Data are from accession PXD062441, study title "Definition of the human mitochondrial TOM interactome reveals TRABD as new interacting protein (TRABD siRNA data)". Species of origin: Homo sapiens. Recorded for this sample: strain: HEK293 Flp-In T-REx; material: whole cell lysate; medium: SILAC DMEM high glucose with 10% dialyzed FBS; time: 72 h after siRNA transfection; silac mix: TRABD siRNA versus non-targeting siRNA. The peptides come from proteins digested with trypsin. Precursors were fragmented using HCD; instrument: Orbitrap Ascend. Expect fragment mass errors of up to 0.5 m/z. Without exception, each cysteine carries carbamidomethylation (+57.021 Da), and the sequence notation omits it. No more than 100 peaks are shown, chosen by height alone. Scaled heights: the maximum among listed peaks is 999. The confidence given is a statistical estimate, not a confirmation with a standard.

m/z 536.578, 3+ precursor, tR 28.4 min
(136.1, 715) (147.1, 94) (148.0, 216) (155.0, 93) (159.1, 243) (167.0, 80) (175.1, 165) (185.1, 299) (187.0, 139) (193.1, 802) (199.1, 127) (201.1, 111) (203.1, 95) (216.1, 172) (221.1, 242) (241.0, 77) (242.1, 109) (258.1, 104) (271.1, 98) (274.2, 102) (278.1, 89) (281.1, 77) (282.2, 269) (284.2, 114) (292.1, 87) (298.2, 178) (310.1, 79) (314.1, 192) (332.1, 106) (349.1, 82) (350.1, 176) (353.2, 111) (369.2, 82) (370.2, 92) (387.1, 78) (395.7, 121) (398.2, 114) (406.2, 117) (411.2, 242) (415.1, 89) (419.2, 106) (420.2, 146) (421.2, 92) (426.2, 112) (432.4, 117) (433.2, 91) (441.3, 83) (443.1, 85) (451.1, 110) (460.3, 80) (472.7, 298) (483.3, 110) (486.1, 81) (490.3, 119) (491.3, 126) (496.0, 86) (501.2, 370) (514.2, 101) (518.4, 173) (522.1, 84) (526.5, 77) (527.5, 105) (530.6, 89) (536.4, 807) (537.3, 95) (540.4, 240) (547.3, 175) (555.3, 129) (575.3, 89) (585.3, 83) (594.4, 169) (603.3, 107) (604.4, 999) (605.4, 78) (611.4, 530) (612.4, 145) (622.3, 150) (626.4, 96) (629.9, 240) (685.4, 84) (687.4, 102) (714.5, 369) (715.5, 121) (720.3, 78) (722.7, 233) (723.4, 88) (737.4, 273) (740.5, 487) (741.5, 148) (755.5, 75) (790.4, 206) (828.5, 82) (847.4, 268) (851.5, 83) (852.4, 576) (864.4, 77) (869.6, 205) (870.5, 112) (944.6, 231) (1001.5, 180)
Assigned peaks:
mz,ion
185.1,y1
282.2,y2
419.2,y3
490.3,y4
547.3,y5
604.4,y6
790.4,y7
847.4,y8
944.6,y9
472.7,y9++
1001.5,y10
501.2,y10++
594.4,y12++
629.9,y13++
221.1,b2
350.1,b3
203.1,b2-H2O
332.1,b3-H2O
193.1,a2
136.1,Imm-Y
159.1,Imm-W
605.4,y6 13C
Interpretation: YGEAGEGPGWGGAHPR[Label:13C(6)15N(4)]
Reliability: secure, 99%
Alternatives: -